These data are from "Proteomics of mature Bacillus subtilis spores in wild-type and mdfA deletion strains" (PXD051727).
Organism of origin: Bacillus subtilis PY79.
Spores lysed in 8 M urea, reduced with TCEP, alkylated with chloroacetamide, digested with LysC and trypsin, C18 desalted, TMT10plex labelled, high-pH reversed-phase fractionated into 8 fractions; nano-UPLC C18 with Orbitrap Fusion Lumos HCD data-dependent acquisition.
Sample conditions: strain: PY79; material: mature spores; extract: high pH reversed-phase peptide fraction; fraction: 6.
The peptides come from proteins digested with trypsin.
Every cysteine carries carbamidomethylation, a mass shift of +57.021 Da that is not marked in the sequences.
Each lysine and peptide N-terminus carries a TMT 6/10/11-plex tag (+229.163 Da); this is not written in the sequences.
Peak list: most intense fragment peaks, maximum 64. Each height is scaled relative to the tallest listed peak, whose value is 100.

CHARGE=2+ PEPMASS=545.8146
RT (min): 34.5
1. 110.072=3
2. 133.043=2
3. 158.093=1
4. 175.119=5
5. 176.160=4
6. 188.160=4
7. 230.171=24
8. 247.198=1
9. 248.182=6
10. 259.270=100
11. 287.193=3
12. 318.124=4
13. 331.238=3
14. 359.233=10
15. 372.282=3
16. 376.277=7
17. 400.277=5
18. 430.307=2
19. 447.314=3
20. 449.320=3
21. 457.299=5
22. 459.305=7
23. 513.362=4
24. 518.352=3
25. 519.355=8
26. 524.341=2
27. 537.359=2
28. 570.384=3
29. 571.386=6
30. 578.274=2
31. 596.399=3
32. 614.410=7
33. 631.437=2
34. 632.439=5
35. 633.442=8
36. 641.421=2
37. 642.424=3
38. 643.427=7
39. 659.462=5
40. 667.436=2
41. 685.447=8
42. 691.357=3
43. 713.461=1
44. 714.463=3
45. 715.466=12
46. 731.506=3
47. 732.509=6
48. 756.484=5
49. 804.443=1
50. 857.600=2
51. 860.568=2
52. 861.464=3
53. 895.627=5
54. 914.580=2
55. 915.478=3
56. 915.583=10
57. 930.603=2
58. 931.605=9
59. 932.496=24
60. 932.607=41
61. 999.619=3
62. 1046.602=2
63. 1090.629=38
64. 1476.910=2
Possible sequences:
#1 GIITAACR, 0.90
Mods: only the fixed ones
Molecular formula: C43[13C]4H84N13[15N]O13S
Explained intensity: 26%
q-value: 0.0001
Source protein: Putative ribosomal N-acetyltransferase YdaF (ydaF, P96579)
Neutral mass: 1089.615 Da
Residues the ladder does not order: none
Peak labels:
| m/z | ion |
|---|---|
| 133.043 | imm. C(cam) |
| 158.093 | y1-NH3 |
| 175.119 | y1 |
| 230.171 | whole tag |
| 287.193 | b1 |
| 318.124 | y2-NH3 |
| 372.282 | a2 |
| 400.277 | b2 |
| 513.362 | b3 |
| 578.274 | y5 |
| 596.399 | b4-H2O |
| 614.410 | b4 |
| 667.436 | b5-H2O |
| 685.447 | b5 |
| 691.357 | y6 |
| 756.484 | b6 |
| 804.443 | y7 |
| 1090.629 | p |